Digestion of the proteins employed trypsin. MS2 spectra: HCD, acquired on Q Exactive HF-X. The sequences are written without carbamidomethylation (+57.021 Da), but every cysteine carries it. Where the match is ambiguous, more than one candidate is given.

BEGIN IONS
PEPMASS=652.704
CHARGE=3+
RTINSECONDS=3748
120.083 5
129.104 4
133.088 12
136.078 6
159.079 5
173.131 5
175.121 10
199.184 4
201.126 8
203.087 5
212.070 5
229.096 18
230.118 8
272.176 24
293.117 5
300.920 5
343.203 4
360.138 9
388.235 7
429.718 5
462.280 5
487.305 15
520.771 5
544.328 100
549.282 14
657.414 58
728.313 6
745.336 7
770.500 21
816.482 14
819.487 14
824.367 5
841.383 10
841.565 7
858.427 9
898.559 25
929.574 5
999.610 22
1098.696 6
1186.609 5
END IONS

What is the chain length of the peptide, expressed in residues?
Residues: 19.

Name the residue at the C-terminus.
Arginine, i.e. R.

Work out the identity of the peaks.
y1 at 175.121, y3 at 388.235, y4 at 487.305, y5 at 544.328, y6 at 657.414, y7 at 770.500, y9 at 898.559, y10 at 999.610, b2 at 229.096, b3 at 360.138, b7 at 745.336, b8 at 858.427, b12 at 1186.609, b2-17 at 212.070, b7-17 at 728.313, int. TG at 159.079, int. SL-28 at 173.131, int. SL at 201.126, int. MA at 203.087, int. TGA at 230.118, int. TGAI at 343.203

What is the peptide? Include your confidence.
NNMANSLLVTGAILGVNVR
Certainty: 99%

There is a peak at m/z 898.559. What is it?
The signal at m/z 898.559 is annotated y9: the last 9 residues (GAILGVNVR), charge 1+.

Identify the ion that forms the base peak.
Ion y5 is the peak at m/z 544.328: the last 5 residues (GVNVR), charge 1+.